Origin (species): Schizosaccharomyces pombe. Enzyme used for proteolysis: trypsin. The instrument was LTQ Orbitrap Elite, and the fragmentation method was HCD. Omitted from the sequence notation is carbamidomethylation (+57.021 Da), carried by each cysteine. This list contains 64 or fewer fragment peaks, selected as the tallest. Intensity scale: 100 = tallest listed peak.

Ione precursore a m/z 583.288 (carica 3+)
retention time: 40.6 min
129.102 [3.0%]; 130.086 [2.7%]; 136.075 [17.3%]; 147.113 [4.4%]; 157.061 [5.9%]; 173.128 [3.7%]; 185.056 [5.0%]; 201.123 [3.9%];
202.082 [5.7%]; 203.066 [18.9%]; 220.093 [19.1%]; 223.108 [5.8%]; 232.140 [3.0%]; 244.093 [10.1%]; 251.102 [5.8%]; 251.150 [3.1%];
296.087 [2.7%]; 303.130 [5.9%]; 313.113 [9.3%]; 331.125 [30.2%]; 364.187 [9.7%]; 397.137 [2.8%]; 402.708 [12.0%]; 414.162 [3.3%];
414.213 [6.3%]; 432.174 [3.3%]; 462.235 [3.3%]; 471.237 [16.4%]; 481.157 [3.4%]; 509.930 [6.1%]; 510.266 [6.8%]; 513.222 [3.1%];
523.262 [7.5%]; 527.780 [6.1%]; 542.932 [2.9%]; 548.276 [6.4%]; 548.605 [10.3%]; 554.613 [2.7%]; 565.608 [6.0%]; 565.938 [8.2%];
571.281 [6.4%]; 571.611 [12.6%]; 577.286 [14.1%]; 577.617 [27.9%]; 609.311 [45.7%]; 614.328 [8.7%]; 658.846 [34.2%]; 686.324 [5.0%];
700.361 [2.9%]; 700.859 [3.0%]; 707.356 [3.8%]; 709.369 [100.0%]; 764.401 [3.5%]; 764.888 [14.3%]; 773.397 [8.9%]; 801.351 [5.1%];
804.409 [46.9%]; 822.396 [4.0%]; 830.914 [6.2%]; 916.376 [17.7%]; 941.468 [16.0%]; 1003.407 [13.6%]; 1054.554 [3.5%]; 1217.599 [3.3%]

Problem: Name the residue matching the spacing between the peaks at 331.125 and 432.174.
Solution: The two peaks differ by 101.049; this matches threonine (T), residue mass 101.048.

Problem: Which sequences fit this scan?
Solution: SN[Deamidated]QTVYIHPSSSVAEK
Probability: 90%
Close rivals: SNQ[Deamidated]TVYIHPSSSVAEK (5%)

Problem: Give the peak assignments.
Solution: y1-H2O at 129.102, y1-NH3 at 130.086, Imm-Y at 136.075, y1 at 147.113, int. TV-CO at 173.128, b2-H2O at 185.056, int. TV at 201.123, b2 at 203.066, int. N[Deamidated]Q at 244.093, int. IH at 251.150, a3 at 303.130, b3-H2O at 313.113, b3 at 331.125, int. TVY at 364.187, y8²⁺ at 402.708, b4-H2O at 414.162, int. YIH at 414.213, b4 at 432.174, y9-H2O²⁺ at 462.235, y9²⁺ at 471.237, y10²⁺ at 527.780, prec-H2O³⁺ at 577.286, prec-NH3³⁺ at 577.617, y11²⁺ at 609.311, y12²⁺ at 658.846, y13-H2O²⁺ at 700.361, y13-NH3²⁺ at 700.859, y7 at 707.356, y13²⁺ at 709.369, y14-H2O²⁺ at 764.401, y14-NH3²⁺ at 764.888, y14²⁺ at 773.397, y8 at 804.409, y15-NH3²⁺ at 822.396, y15²⁺ at 830.914, y9 at 941.468, y10 at 1054.554